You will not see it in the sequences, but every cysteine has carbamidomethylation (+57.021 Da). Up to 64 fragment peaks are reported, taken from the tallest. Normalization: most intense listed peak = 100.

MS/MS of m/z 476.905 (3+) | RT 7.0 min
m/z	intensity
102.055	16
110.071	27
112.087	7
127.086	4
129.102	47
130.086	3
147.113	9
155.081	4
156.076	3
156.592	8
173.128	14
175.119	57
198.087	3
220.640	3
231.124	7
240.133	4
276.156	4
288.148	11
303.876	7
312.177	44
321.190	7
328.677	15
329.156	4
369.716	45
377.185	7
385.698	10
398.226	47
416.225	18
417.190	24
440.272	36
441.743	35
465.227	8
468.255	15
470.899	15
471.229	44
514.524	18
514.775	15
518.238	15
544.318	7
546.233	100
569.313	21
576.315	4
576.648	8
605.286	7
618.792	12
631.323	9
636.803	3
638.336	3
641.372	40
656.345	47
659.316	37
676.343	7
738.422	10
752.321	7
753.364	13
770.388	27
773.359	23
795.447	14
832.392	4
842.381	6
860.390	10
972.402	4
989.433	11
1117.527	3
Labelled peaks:
102.055 imm. E
110.071 imm. H
112.087 imm. R-NH3
156.592 y2^2+
175.119 y1
220.640 y3^2+
276.156 y4-H2O^2+
288.148 b2
312.177 y2
328.677 y5^2+
377.185 y6-NH3^2+
385.698 y6^2+
417.190 b3
440.272 y3
470.899 prec-H2O^3+
471.229 prec-NH3^3+
518.238 a4
546.233 b4
569.313 y4
618.792 b10-H2O^2+
631.323 a5
636.803 y10^2+
638.336 y5-H2O
656.345 y5
659.316 b5
753.364 y6-NH3
770.388 y6
773.359 b6
832.392 a7
842.381 b7-H2O
860.390 b7
972.402 b8-NH3
989.433 b8
1117.527 b9
Sequence: RMEELNSEKHR, probability 99%
Formula: C57H97N21O20S; Matched intensity: 62%; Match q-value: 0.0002; Species: Homo sapiens; Precursor neutral mass: 1427.693 Da; Order not shown by the fragments: none

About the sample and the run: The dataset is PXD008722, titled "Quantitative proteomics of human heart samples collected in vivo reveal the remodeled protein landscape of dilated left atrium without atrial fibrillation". The biological material was derived from Homo sapiens. Sample details: material: right atrium biopsy; clinical group: mitral valve regurgitation; fraction: 1. The protease here was trypsin. Fragment spectra were generated by HCD and measured on Q Exactive.